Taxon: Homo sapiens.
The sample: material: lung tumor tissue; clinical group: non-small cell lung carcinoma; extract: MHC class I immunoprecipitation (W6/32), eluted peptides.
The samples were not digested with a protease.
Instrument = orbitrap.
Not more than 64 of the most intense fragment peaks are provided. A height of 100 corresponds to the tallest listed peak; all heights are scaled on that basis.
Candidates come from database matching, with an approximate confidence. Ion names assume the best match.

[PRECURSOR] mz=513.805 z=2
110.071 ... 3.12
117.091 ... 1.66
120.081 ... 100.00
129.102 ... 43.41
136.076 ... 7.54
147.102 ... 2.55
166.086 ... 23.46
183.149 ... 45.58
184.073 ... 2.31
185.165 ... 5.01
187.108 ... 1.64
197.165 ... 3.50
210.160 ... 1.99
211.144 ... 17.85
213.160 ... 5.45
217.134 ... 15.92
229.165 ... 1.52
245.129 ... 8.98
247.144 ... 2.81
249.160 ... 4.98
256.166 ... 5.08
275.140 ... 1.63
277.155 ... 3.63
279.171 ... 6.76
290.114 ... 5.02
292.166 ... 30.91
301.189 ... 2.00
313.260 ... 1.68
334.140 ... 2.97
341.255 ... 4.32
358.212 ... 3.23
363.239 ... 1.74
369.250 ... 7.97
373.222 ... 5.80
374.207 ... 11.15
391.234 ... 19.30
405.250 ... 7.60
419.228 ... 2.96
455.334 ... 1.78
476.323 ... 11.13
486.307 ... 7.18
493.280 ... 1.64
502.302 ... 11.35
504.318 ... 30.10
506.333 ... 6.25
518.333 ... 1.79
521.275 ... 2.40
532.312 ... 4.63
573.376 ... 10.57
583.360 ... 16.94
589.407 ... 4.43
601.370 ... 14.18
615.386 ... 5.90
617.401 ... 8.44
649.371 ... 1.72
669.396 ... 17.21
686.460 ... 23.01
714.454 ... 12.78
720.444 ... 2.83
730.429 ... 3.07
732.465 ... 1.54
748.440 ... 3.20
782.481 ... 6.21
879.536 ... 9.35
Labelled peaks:
* 166.09 = y1+
* 279.17 = y2+
* 506.33 = y4+
* 669.40 = y5+
* 782.48 = y6+
* 879.54 = y7+
* 245.13 = b2+
* 358.21 = b3+
* 521.28 = b4+
* 649.37 = b5+
* 748.44 = b6+
* 730.43 = b6-H2O+
* 217.13 = a2+
* 493.28 = a4+
* 720.44 = a6+
* 341.26 = internal KVL
* 374.21 = internal PIY
* 391.23 = internal YKV
* 405.25 = internal IYK
* 502.30 = internal PIYK
* 504.32 = internal IYKV
* 601.37 = internal PIYKV
* 714.45 = internal PIYKVL
* 120.08 = imm(F)
* 136.08 = imm(Y)
Possible sequences:
- FPIYKVLF (0.99)
Chemical formula: C55H79N9O10
Monoisotopic mass: 1025.5950 Da
Explained intensity: 51%
Backbone bonds with an ion: 7 of 7
Protein: Rab GTPase-activating protein 1-like (RABGAP1L, Q5R372)
Observed mass: 1025.595 Da
Order not fixed by the main ion series: none